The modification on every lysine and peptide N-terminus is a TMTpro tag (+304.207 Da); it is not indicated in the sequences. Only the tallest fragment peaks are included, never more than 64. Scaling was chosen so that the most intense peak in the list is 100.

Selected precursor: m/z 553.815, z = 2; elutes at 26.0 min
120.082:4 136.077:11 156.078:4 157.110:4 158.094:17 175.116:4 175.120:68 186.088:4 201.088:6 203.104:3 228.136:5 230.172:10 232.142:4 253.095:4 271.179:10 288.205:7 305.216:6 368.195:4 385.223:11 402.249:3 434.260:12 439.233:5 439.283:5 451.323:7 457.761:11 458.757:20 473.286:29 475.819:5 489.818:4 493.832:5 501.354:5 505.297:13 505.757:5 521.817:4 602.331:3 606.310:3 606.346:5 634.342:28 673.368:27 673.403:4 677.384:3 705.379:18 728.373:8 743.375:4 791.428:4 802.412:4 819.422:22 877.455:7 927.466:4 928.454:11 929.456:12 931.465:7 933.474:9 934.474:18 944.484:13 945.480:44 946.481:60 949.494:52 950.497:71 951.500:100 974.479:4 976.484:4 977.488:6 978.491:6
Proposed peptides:
  EAEANLR (near certain, 99%)
Mods: only the fixed ones
Elemental formula: C40[13C]7H80N12[15N]2O16
Cleavages seen: 6 of 6
Measured neutral mass: 1105.615 Da
Residues whose order the peaks leave open: none
Peak annotations:
y1+: 175.120
y2+: 288.205
y3+: 402.249
y4+: 473.286
y5+: 602.331
y6+: 673.368
b1+: 434.260
b2+: 505.297
b3+: 634.342
b4+: 705.379
b5+: 819.422
y1-H2O+: 157.110
y1-NH3+: 158.094
y2-NH3+: 271.179
y3-NH3+: 385.223
a3+: 606.346
a4+: 677.384
a5+: 791.428
whole tag: 305.216

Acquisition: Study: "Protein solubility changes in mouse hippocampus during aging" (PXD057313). Source species: Mus musculus. Digestion was done with trypsin. Spectra were acquired by HCD fragmentation; the instrument was Orbitrap Exploris 480.